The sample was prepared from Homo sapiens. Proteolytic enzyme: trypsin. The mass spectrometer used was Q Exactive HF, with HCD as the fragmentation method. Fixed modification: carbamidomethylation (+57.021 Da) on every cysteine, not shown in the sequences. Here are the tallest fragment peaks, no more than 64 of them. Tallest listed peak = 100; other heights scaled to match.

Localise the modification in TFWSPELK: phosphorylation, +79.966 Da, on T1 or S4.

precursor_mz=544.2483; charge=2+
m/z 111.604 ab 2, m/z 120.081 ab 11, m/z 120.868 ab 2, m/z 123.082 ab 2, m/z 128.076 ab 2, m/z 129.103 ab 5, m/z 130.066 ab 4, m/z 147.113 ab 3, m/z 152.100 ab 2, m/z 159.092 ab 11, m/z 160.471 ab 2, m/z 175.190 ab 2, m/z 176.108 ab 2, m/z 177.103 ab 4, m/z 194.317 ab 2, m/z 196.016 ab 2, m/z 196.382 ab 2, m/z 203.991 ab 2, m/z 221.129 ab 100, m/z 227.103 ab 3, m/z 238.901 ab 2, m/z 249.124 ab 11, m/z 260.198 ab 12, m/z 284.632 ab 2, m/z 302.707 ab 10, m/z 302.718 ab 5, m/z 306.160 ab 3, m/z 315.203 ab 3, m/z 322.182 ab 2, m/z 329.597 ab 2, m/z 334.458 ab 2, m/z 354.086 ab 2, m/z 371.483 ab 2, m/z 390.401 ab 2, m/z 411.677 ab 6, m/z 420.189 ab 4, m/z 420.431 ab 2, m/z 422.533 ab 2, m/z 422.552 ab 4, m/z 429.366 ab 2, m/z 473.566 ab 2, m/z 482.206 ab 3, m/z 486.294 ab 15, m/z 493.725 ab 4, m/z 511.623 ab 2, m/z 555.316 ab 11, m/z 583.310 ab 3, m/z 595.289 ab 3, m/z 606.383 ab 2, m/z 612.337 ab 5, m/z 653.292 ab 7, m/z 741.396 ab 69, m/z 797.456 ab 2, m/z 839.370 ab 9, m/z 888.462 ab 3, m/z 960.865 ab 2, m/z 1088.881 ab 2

ion(s): b2+ at 249.124, y5+ at 653.292 and y6+ at 839.370 | fits: S4 | does not fit: T1. The position is S4, as in TFWS(+79.97)PELK.

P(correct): 99%
Peak labels: [(120.081, "imm F"), (129.103, "y1-H2O+"), (147.113, "y1+"), (159.092, "imm W"), (221.129, "a2+"), (227.103, "PE internal"), (249.124, "b2+"), (260.198, "y2+"), (354.086, "WS(+79.97) internal"), (411.677, "y6-NH3++"), (420.189, "y6++"), (486.294, "y4+"), (493.725, "y7++"), (555.316, "y5-H3PO4+"), (653.292, "y5+"), (741.396, "y6-H3PO4+"), (839.370, "y6+"), (888.462, "y7-H3PO4+")]